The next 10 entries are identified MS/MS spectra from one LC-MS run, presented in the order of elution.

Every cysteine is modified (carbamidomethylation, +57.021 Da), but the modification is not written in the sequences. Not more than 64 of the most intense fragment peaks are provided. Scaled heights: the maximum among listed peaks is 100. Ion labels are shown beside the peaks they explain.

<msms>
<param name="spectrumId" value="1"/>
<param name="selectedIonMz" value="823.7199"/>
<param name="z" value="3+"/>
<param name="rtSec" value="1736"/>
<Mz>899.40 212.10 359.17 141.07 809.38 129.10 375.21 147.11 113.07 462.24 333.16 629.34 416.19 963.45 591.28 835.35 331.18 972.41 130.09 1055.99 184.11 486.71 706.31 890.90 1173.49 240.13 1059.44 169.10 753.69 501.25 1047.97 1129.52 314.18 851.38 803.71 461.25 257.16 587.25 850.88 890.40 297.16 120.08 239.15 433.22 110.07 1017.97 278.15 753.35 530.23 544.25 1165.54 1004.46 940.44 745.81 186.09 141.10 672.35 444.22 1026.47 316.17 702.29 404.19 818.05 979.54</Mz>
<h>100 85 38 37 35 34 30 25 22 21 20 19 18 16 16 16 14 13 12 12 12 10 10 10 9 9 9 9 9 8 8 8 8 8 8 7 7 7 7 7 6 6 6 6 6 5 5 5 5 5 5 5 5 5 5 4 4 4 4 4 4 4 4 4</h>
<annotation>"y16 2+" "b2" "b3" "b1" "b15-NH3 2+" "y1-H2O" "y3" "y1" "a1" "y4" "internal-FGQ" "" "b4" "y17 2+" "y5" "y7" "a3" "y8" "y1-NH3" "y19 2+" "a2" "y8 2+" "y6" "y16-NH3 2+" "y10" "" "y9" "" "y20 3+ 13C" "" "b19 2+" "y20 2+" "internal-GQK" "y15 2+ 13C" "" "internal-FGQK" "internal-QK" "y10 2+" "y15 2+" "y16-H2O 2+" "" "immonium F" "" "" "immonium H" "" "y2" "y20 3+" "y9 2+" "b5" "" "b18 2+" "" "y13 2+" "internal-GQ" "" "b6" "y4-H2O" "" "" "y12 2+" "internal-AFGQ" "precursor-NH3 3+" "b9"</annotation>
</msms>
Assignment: [+43.0058]-PAFGQKPPLSTENSHEDESPMK
Assignment confidence: near certain
Competing matches: nothing close
Mods: carbamylation on the N-terminus | Elemental formula: C105H161N29O38S | Theoretical neutral mass: 2468.1278 Da | Bonds covered: 19 of 21

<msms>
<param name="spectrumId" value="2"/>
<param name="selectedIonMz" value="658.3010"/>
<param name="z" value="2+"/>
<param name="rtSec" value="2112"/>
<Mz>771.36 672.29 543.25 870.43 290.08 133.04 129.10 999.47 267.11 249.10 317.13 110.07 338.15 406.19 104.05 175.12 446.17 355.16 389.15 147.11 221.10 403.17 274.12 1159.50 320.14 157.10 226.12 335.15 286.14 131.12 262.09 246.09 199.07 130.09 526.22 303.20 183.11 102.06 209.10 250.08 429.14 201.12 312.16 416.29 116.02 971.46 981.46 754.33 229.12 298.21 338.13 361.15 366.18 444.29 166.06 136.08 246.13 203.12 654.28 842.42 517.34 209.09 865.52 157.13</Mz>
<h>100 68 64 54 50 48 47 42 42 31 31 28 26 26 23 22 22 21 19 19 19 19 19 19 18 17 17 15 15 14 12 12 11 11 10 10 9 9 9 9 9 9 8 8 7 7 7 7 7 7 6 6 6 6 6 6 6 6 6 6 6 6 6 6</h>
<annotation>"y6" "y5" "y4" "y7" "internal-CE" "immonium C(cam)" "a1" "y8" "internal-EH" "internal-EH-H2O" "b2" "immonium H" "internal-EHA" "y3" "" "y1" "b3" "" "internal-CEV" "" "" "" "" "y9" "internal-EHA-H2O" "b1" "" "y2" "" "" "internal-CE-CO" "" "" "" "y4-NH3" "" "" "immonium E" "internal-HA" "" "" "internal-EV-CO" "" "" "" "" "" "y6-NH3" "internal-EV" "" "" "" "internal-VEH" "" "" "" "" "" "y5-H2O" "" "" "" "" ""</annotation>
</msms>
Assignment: [+43.0058]-LCEVVEHACR
Assignment confidence: near certain
Competing matches: nothing close
Mods: carbamylation on the N-terminus | Elemental formula: C52H86N18O18S2 | Theoretical neutral mass: 1314.5809 Da | Bonds covered: 9 of 9

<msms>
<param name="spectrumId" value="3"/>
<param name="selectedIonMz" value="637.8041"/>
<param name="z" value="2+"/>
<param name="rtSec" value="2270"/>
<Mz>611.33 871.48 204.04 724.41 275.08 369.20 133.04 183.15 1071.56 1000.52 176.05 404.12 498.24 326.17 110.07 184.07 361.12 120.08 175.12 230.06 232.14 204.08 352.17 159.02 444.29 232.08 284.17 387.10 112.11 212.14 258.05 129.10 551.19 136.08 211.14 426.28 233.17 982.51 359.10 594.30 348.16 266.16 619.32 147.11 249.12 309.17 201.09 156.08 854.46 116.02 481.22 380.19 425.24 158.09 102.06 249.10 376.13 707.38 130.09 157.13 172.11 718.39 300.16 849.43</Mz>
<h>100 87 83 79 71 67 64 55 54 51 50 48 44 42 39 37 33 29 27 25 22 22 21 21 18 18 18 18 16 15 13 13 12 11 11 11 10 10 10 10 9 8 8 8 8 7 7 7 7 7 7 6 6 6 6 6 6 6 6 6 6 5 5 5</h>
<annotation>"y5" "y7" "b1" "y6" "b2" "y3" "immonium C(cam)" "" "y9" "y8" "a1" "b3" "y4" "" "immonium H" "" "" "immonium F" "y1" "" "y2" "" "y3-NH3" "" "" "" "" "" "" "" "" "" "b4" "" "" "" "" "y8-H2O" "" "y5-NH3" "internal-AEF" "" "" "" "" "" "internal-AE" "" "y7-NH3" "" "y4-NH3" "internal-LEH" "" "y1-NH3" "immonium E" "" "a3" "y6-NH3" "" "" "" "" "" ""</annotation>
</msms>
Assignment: [+43.0058]-CAEFILEHGR
Assignment confidence: near certain
Competing matches: nothing close
Mods: carbamylation on the N-terminus | Elemental formula: C54H83N17O17S | Theoretical neutral mass: 1273.5874 Da | Bonds covered: 9 of 9

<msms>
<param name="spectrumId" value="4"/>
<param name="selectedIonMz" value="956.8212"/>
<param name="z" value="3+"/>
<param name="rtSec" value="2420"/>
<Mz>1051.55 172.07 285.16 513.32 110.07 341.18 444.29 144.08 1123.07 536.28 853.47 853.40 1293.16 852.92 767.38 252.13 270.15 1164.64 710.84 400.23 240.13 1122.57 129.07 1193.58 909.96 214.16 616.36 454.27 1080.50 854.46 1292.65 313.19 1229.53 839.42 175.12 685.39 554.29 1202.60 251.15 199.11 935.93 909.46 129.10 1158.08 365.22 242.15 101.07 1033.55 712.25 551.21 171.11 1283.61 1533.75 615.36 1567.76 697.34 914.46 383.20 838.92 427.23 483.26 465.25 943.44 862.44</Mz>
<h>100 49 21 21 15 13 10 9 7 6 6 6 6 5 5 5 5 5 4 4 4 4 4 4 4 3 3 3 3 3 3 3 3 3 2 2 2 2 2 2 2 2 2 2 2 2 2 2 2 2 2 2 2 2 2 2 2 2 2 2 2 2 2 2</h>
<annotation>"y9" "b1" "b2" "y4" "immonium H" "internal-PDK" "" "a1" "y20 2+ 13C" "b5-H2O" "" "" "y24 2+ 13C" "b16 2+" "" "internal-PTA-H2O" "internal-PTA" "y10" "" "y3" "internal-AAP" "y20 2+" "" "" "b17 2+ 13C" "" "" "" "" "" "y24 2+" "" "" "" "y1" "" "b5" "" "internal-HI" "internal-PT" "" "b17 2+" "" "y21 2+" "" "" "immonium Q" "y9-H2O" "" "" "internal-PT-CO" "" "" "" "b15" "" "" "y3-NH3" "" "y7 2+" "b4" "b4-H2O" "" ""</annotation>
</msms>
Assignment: [+43.0058]-QLPTAAPDKTEVTGDHIPTPQDLPQR
Assignment confidence: very likely
Competing matches: nothing close
Mods: carbamylation on the N-terminus | Elemental formula: C123H198N36O43 | Theoretical neutral mass: 2867.4413 Da | Bonds covered: 12 of 25

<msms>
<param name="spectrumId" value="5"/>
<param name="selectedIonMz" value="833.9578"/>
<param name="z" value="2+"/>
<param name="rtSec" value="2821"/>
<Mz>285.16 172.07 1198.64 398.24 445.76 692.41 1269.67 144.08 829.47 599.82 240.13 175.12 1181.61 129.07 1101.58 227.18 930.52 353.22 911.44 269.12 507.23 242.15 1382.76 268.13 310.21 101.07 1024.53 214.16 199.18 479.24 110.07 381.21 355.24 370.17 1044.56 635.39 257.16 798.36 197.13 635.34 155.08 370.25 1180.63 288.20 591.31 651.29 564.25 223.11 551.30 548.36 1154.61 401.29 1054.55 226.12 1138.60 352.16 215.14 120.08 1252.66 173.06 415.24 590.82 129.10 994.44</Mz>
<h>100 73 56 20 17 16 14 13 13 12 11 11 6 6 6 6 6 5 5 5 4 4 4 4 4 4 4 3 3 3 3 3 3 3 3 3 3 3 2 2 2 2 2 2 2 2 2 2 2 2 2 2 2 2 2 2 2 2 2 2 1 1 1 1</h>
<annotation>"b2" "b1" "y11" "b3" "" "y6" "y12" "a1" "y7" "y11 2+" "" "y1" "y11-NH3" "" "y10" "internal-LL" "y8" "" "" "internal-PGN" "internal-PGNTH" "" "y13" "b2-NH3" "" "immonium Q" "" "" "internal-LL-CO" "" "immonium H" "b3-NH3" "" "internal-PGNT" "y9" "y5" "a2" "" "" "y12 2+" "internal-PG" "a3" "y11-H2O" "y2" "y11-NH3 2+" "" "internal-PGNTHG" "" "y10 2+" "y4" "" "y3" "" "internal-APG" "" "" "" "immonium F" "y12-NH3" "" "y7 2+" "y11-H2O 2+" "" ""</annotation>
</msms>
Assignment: [+43.0058]-QLLAPGNTHGSFLIR
Assignment confidence: near certain
Competing matches: nothing close
Mods: carbamylation on the N-terminus | Elemental formula: C74H119N23O21 | Theoretical neutral mass: 1665.8951 Da | Bonds covered: 14 of 14

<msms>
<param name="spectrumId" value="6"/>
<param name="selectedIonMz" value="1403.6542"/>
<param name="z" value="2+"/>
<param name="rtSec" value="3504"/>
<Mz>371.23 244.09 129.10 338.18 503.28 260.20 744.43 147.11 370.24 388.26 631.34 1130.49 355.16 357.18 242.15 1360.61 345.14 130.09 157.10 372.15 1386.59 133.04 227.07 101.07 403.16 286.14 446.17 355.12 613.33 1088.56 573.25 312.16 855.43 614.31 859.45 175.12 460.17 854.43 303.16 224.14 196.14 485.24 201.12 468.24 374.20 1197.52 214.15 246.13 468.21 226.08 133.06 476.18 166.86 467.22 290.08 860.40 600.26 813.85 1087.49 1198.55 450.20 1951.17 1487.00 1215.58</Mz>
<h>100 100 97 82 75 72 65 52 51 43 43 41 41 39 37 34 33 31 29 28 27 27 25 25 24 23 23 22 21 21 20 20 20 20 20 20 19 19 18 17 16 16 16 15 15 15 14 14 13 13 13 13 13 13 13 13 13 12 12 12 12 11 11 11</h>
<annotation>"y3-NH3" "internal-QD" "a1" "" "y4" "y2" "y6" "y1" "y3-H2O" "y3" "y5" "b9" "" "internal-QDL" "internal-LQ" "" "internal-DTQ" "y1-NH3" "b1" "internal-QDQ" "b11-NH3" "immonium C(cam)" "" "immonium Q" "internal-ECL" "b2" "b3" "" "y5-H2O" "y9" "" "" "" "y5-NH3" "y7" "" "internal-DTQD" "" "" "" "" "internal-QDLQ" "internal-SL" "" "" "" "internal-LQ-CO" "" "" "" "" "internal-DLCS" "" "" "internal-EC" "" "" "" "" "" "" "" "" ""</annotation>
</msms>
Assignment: [+43.0058]-IECLQGDRDLCSLDTQDLQDQLK
Assignment confidence: near certain
Competing matches: nothing close
Mods: carbamylation on the N-terminus | Elemental formula: C113H188N34O45S2 | Theoretical neutral mass: 2805.2909 Da | Bonds covered: 12 of 22

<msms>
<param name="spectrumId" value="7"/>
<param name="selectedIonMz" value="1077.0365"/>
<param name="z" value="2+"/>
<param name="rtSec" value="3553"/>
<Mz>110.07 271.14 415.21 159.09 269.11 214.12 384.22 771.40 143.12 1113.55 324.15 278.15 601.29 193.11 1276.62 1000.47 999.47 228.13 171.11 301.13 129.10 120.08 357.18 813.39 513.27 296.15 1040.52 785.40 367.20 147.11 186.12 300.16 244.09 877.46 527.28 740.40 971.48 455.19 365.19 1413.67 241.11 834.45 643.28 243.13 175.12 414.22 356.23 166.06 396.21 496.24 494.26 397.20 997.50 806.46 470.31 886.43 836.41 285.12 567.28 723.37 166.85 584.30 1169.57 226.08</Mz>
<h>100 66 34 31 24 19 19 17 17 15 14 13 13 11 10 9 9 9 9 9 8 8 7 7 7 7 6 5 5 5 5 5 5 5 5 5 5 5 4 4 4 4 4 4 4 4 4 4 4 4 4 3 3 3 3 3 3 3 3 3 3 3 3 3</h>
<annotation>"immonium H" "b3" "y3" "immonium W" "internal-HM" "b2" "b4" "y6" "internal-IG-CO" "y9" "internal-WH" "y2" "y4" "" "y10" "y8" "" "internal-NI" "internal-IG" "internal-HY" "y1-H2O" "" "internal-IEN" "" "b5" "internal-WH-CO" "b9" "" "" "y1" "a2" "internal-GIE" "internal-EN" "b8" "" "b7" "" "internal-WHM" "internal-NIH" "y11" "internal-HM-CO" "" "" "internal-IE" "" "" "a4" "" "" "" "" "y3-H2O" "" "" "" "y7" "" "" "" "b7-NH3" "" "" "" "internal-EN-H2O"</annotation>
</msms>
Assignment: [+43.0058]-GIGIENIHYLNDGLWHMK
Assignment confidence: near certain
Competing matches: nothing close
Mods: carbamylation on the N-terminus | Elemental formula: C97H145N27O27S | Theoretical neutral mass: 2152.0524 Da | Bonds covered: 14 of 17

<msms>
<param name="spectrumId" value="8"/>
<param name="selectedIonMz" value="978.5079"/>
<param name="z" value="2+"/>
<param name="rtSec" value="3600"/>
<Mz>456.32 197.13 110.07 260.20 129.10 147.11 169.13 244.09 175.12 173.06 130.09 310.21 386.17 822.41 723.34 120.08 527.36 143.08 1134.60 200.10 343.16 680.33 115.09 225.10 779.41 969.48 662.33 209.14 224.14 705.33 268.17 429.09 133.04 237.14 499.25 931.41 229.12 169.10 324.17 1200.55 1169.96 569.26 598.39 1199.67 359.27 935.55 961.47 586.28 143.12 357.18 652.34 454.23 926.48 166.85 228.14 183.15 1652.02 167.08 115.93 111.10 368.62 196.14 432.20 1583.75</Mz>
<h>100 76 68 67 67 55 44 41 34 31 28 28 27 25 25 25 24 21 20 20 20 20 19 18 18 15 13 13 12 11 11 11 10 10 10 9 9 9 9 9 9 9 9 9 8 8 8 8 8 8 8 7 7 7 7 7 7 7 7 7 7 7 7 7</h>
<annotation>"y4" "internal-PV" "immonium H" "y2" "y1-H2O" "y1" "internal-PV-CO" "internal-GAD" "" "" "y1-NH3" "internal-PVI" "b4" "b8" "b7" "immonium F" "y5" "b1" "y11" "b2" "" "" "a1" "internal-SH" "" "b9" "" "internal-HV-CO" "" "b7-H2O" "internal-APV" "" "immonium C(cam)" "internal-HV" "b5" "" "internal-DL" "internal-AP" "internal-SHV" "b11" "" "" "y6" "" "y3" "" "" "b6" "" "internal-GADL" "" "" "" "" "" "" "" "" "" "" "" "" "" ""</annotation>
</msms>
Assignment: [+43.0058]-VGADLSHVFCASAAAPVIK
Assignment confidence: near certain
Competing matches: nothing close
Mods: carbamylation on the N-terminus | Elemental formula: C86H138N24O26S | Theoretical neutral mass: 1954.9935 Da | Bonds covered: 15 of 18

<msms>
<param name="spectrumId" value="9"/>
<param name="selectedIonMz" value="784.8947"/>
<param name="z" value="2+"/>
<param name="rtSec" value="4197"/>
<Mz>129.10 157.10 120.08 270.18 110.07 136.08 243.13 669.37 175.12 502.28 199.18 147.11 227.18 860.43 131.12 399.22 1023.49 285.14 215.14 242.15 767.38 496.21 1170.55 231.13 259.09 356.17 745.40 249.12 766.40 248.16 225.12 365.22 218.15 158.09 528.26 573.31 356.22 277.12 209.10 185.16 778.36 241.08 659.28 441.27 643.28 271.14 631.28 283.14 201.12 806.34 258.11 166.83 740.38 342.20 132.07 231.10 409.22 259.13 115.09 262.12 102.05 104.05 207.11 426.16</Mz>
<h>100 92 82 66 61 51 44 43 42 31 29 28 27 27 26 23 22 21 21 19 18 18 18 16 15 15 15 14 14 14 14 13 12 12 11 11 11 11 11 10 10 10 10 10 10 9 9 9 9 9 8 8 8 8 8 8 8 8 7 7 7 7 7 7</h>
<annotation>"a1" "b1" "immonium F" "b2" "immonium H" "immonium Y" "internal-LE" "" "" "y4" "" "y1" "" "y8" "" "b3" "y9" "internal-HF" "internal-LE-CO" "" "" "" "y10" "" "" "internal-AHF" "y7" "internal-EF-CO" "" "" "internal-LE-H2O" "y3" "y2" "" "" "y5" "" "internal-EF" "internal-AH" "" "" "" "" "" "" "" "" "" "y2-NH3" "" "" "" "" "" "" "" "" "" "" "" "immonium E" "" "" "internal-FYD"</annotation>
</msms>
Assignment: [+43.0058]-LLEFYDATAHFAK
Assignment confidence: near certain
Competing matches: nothing close
Mods: carbamylation on the N-terminus | Elemental formula: C74H105N17O21 | Theoretical neutral mass: 1567.7671 Da | Bonds covered: 11 of 12

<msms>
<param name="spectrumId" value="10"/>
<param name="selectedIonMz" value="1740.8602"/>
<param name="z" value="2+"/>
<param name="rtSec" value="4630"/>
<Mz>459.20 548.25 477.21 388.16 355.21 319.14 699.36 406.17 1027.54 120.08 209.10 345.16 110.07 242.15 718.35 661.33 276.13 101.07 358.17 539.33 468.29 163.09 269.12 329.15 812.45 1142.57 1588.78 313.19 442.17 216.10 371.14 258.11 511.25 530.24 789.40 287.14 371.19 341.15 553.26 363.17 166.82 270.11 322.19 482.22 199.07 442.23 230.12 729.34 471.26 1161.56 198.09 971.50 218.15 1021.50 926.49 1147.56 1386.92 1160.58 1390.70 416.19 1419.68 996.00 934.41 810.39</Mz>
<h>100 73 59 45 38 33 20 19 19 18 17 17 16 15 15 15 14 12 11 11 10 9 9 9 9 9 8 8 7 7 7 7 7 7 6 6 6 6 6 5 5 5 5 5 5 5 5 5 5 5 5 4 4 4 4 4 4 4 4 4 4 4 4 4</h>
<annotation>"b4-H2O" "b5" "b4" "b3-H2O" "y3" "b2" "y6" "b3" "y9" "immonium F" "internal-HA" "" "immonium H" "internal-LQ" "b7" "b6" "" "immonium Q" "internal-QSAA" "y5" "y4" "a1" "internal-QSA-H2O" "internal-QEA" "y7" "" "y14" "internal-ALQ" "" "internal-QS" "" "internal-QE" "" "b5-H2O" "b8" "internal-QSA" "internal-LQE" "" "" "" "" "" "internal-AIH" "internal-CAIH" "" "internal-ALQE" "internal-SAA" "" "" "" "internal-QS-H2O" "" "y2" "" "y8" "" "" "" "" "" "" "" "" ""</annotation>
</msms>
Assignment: [+43.0058]-FQSAAIGALQEASEAYLVGLFEDTNLCAIHAK
Assignment confidence: near certain
Competing matches: nothing close
Mods: carbamylation on the N-terminus | Elemental formula: C154H238N40O50S | Theoretical neutral mass: 3479.7031 Da | Bonds covered: 16 of 31

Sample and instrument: Sample organism: Homo sapiens. Sample details: clinical group: histologically normal; time: adult; material: CD4+ T cells; extract: basic reversed-phase peptide fractionation; method: basic reversed-phase fractionation, LTQ Orbitrap Velos; fraction: 01. The peptides result from digestion with trypsin. The fragmentation method was HCD.